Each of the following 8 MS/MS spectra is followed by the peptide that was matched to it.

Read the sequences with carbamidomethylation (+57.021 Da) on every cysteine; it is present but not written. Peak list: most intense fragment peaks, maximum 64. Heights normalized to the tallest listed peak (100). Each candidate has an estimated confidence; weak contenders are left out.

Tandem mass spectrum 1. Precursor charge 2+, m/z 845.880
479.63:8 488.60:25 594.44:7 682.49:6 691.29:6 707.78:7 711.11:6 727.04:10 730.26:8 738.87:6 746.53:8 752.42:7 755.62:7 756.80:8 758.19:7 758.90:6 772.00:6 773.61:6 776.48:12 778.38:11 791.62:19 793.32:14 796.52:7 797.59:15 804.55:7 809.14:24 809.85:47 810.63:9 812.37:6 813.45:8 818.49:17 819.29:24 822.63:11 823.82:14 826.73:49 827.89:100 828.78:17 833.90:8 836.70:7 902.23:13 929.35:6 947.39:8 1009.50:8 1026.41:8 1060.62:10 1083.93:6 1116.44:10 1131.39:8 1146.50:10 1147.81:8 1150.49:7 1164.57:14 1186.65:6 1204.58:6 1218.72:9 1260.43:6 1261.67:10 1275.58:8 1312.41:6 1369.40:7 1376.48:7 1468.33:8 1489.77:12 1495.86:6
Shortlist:
  AENTGASLQEDSPTDR (confidence 0.90)
Matched intensity: 14%
Precursor neutral mass: 1689.745 Da
Order taken from the database: A1-T4, E10-D11, P13-R16
Peak labels: 488.60 [y4+]; 819.29 [y7+]; 947.39 [y8+]; 1060.62 [y9+]; 1116.44 [b11+]; 1147.81 [y10+]; 1186.65 [b12-NH3+]; 1218.72 [y11+]; 1275.58 [y12+]

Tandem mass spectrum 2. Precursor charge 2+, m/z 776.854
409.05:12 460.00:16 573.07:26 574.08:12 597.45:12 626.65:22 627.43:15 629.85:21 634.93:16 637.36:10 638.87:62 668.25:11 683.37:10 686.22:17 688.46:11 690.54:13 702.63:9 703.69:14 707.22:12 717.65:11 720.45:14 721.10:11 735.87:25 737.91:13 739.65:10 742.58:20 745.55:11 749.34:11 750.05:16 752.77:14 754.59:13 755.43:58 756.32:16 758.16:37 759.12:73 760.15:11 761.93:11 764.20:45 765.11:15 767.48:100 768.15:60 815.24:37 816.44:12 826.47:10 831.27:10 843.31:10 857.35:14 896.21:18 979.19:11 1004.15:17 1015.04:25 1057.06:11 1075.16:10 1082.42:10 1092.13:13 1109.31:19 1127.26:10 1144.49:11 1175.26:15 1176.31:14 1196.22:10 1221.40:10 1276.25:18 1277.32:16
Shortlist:
  IYTGNFM(+15.99)TSLDM(+15.99)K (confidence 0.99)
Matched intensity: 18%
Precursor neutral mass: 1551.693 Da
Order taken from the database: T3-F6, T8-L10, D11-K13
Peak labels: 409.05 [y3+]; 638.87 [y11++]; 720.45 [y12++]; 767.48 [prec-H2O++]; 843.31 [b7+]; 857.35 [y7+]; 1144.49 [b10+]

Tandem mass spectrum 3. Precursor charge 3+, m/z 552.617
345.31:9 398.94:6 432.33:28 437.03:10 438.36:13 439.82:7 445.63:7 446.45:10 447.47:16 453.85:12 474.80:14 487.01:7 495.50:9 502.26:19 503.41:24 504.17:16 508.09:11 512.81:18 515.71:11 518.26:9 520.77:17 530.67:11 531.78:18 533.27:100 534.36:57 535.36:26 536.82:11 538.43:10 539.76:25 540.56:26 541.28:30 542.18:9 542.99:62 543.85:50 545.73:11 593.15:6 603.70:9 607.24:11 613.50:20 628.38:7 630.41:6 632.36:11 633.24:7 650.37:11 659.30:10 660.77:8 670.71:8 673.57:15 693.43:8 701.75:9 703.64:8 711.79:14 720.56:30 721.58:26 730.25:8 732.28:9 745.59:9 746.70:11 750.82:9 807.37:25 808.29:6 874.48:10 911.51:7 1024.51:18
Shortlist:
  DTNSQHLDLVTSAVR (confidence 0.99)
Matched intensity: 22%
Precursor neutral mass: 1654.829 Da
Order taken from the database: D1-T2, N3-L7, A13-R15
Peak labels: 345.31 [y3+]; 398.94 [b7++]; 432.33 [y4+]; 512.81 [b9++]; 533.27 [y5+]; 632.36 [y6+]; 720.56 [y13++]; 745.59 [y7+]; 911.51 [b8+]; 1024.51 [b9+]

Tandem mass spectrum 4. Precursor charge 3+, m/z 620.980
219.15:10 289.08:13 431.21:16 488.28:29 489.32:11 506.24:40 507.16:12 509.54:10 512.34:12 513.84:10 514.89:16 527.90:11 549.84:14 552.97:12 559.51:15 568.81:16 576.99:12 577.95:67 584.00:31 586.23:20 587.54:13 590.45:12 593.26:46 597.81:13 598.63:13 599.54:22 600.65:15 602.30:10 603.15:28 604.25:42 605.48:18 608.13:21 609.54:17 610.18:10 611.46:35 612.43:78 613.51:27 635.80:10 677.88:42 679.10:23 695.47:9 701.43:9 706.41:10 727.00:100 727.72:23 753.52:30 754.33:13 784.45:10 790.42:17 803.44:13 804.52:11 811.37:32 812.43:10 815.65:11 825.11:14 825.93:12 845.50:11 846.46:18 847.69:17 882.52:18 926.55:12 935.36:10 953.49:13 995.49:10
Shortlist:
  LVEAVTEAITQAEPDM(+15.99)K (confidence 0.90)
Matched intensity: 17%
Precursor neutral mass: 1859.918 Da
Order taken from the database: L1-V2, E3-V5, T6-I9, T10-Q11, A12-E13, M16-K17
Peak labels: 506.24 [y4+]; 507.16 [y4+ 13C]; 512.34 [b5+]; 706.41 [y6+]; 727.00 [b14++]; 784.45 [b15++]; 825.11 [y15++]; 926.55 [b9+]; 935.36 [y8+]

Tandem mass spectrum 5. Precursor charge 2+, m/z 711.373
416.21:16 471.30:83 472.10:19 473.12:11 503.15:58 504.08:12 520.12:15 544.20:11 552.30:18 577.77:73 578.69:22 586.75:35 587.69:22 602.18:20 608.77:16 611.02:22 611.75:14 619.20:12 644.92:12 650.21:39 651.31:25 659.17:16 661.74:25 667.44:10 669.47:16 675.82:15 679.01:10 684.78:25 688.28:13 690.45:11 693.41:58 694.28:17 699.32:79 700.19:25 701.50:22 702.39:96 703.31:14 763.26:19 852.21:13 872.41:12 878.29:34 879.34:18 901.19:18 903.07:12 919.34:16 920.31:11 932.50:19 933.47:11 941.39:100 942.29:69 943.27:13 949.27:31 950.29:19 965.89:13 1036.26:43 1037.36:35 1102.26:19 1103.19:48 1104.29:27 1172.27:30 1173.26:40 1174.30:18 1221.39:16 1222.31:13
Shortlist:
  VTGQSADLFSLQR (confidence 0.99)
Matched intensity: 32%
Precursor neutral mass: 1420.731 Da
Order taken from the database: G3-Q4, L11-R13
Peak labels: 416.21 [y3+]; 473.12 [b5+]; 503.15 [y4+]; 504.08 [y4+ 13C]; 544.20 [b6+]; 650.21 [y5+]; 659.17 [b7+]; 661.74 [y12++]; 702.39 [prec-H2O++]; 763.26 [y6+]; 878.29 [y7+]; 879.34 [y7+ 13C]; 901.19 [b9-H2O+]; 919.34 [b9+]; 920.31 [b9+ 13C]; 949.27 [y8+]; 950.29 [y8+ 13C]; 1036.26 [y9+]; 1037.36 [y9+ 13C]; 1221.39 [y11+]; 1222.31 [y11+ 13C]

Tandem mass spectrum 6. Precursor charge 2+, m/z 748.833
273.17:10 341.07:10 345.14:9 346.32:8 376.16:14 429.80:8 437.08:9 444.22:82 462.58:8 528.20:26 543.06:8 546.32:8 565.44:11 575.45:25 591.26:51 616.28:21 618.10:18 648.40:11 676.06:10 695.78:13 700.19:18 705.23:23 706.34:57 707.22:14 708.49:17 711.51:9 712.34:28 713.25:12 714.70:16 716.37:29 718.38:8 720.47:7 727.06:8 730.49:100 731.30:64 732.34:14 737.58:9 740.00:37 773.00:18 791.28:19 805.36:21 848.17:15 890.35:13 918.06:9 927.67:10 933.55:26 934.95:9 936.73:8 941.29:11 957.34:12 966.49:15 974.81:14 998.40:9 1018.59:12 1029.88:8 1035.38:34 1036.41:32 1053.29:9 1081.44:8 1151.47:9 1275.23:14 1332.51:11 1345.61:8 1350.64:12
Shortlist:
  ETDAM(+15.99)QVDFPAEK (confidence 0.99)
Matched intensity: 33%
Precursor neutral mass: 1495.651 Da
Order taken from the database: E1-D3, A4-M5, P10-K13
Peak labels: 444.22 [y4+]; 546.32 [b5-H2O+]; 591.26 [y5+]; 706.34 [y6+]; 707.22 [y6+ 13C]; 740.00 [prec-H2O++]; 791.28 [b7+]; 805.36 [y7+]; 933.55 [y8+]; 1035.38 [b9-H2O+]; 1053.29 [b9+]; 1151.47 [y10+]; 1332.51 [b12-H2O+]; 1350.64 [b12+ or y12-NH3+]

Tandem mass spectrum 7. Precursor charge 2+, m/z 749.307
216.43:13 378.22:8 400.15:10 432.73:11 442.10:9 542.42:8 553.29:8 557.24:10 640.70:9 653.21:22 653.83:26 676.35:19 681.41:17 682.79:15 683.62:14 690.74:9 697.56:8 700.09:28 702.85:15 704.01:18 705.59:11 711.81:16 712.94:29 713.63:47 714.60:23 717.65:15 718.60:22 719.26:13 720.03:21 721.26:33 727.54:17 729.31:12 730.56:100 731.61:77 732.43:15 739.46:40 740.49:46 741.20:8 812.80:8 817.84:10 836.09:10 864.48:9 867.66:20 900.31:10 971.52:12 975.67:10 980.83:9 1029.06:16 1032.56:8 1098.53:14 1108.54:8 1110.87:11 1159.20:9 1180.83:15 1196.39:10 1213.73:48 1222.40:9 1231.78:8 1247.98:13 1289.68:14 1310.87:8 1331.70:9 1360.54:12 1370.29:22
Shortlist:
  HFDCAADYQNEK (confidence 0.90)
Matched intensity: 16%
Precursor neutral mass: 1496.599 Da
Order taken from the database: C4-A5, A6-D7, Y8-Q9, N10-K12
Peak labels: 400.15 [b3+]; 542.42 [b4-H2O+]; 681.41 [y5+]; 740.49 [prec-H2O++]; 867.66 [y7+]; 1098.53 [y9+]; 1108.54 [b9+]; 1213.73 [y10+]; 1360.54 [y11+]

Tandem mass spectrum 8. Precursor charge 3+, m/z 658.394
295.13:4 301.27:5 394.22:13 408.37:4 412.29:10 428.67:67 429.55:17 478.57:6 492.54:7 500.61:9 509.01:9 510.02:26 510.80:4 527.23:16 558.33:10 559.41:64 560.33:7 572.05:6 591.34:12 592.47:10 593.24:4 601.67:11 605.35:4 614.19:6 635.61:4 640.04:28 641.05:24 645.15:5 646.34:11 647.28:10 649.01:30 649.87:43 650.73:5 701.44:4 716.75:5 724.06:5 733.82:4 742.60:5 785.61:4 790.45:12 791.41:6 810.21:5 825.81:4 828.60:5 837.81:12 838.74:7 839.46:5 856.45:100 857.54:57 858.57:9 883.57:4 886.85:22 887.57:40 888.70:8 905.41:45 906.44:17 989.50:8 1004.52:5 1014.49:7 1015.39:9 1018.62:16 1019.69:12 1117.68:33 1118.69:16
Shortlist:
  SIVVKPPPSLVPLIEEQK (confidence 0.90)
Matched intensity: 47%
Precursor neutral mass: 1972.160 Da
Order taken from the database: S1-I2, V4-K5, P6-L10, P12-L13, I14-E15, E16-K18
Peak labels: 428.67 [y7++]; 510.02 [b10++]; 527.23 [b5+]; 559.41 [b11++]; 646.34 [y5+]; 724.06 [y13++]; 785.61 [b15++]; 837.81 [y15++]; 839.46 [y7-NH3+]; 856.45 [y7+]; 857.54 [y7+ 13C]; 886.85 [y16++]; 1018.62 [b10+]; 1019.69 [b10+ 13C]; 1117.68 [b11+]; 1118.69 [b11+ 13C]

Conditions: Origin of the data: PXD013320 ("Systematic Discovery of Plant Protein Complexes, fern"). Taxonomy: Ceratopteris richardii. Peptides were generated by digestion with trypsin. MS instrument: Orbitrap Fusion. Expect fragment mass errors of up to 0.5 m/z.